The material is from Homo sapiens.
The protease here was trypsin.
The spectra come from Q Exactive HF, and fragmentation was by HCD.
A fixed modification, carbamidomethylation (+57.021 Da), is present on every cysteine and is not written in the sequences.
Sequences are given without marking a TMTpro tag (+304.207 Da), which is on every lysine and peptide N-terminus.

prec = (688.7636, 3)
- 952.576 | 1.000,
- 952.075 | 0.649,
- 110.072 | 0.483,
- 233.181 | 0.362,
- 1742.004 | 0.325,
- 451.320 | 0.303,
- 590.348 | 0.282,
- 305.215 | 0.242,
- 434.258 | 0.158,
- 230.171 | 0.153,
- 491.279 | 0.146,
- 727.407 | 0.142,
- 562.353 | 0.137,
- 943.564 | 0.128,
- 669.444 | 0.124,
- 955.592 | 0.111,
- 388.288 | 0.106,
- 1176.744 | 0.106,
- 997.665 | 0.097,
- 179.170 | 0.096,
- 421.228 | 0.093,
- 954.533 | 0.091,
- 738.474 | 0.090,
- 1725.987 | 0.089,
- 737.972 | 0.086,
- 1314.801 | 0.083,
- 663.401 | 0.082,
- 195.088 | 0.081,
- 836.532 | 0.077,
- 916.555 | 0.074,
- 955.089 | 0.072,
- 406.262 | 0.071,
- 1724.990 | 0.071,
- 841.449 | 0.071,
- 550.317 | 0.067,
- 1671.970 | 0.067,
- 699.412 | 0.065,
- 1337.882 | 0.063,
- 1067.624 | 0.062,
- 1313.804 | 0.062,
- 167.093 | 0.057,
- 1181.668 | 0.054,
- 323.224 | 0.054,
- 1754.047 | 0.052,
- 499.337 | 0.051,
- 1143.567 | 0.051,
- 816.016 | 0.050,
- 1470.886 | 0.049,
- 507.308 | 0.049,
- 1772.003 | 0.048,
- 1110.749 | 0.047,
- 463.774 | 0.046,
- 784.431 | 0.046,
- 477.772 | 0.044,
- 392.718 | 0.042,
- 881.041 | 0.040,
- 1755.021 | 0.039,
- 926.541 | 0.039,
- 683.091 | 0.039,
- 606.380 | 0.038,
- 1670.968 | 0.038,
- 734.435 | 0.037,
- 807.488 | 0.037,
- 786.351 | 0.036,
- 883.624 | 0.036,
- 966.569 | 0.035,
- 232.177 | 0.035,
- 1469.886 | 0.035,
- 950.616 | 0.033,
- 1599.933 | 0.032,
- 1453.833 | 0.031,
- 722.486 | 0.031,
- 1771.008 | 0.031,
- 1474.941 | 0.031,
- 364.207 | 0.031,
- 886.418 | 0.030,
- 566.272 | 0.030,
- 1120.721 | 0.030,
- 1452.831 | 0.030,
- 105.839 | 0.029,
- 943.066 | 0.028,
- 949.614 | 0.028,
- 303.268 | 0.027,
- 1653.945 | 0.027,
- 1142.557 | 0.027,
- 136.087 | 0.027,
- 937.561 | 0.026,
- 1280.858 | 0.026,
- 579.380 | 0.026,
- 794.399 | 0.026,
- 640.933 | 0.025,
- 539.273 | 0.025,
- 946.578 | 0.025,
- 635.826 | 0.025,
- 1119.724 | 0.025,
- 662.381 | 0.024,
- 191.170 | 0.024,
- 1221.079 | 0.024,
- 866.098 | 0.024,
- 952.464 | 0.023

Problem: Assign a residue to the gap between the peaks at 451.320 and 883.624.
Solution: The two peaks differ by 432.304; this matches lysine (K) with a TMTpro tag, residue mass 432.302.

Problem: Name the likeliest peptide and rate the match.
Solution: EGVHGGLINKK
Conf.: secure, 99%

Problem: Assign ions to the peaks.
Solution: immonium H (110.07), tag ion (305.22), b4++ (364.21), b5++ (392.72), a1+ (406.26), b6++ (421.23), b1+ (434.26), y1+ (451.32), b7++ (477.77), b2+ (491.28), y3++ (499.34), a3+ (562.35), b3+ (590.35), y6++ (640.93), y7++ (669.44), precursor-NH3+++ (683.09), a4+ (699.41), b4+ (727.41), y8++ (737.97), y8++ isotope (738.47), b5+ (784.43), b10++ (807.49), y10++ (816.02), b6+ (841.45), y2+ (883.62), a7+ (926.54), b7+ (954.53), y3+ (997.67), b8+ (1067.62), y4+ (1110.75), b9+ (1181.67), y6+ (1280.86), y7+ (1337.88), y8+ (1474.94)

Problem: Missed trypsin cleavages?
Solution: No cut occurred after K10, so the count is 1.

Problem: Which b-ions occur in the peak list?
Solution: b1, b2, b3, b4, b5, b6, b7, b8, b9 and b10.